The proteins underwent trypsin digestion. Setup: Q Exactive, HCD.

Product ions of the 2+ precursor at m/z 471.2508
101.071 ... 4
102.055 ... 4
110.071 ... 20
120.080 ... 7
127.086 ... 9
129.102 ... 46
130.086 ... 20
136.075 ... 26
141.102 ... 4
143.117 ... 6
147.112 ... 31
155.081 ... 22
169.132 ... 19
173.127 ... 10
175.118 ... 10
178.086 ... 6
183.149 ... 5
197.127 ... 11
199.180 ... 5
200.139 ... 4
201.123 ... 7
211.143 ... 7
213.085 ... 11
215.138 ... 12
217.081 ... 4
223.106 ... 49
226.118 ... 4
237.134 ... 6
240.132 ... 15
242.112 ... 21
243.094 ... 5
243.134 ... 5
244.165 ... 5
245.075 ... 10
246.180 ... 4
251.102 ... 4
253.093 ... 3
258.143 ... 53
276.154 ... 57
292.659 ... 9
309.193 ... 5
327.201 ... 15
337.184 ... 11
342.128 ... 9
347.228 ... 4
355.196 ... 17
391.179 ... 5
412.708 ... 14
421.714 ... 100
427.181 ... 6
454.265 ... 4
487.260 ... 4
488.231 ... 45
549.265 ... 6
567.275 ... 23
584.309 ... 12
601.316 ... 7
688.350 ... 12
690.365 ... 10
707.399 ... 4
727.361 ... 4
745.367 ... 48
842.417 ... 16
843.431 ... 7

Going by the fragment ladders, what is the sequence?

The neutral mass is 940.487 Da for the 2+ precursor at m/z 471.2508.

y series, read from the C-terminus, beginning at water plus a proton (19.018):
y1 147.112: +128.094 = K
y2 276.154: +129.042 = E
y3 391.179: +115.025 = D
y4 488.231: +97.052 = P
y5 601.316: +113.085 = L/I
y6 688.350: +87.034 = S
y7 745.367: +57.017 = G
y8 842.417: +97.050 = P
Whole peptide (MH+) minus the last y ion: 99.08 = V

Here is the b series, read from the N-terminus and starting from a proton (1.007):
b2 197.127: +196.120 = a mass that would fit P + V
b ion 454.265: +257.138 = a mass that would fit E + K, or R + T

The assignment is VPGSLPDEK, and calculation gives its mass as 940.487 Da. Note that the steps do not separate L from I.

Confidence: 99%
Assigned peaks:
mz,ion
102.06,imm(E)
127.09,internal-PG-28
129.10,y1-18
130.09,y1-17
147.11,y1
155.08,internal-PG
169.13,a2
173.13,internal-SL-28
183.15,internal-LP-28
197.13,b2
201.12,internal-SL
211.14,internal-LP
213.09,internal-PD
217.08,internal-DE-28
242.11,internal-PGS
245.08,internal-DE
258.14,y2-18
276.15,y2
342.13,internal-PDE
355.20,internal-PGSL
391.18,y3
412.71,y8-18^2
421.71,y8^2
454.27,b5
488.23,y4
567.28,internal-PGSLPD
601.32,y5
688.35,y6
727.36,y7-18
745.37,y7
842.42,y8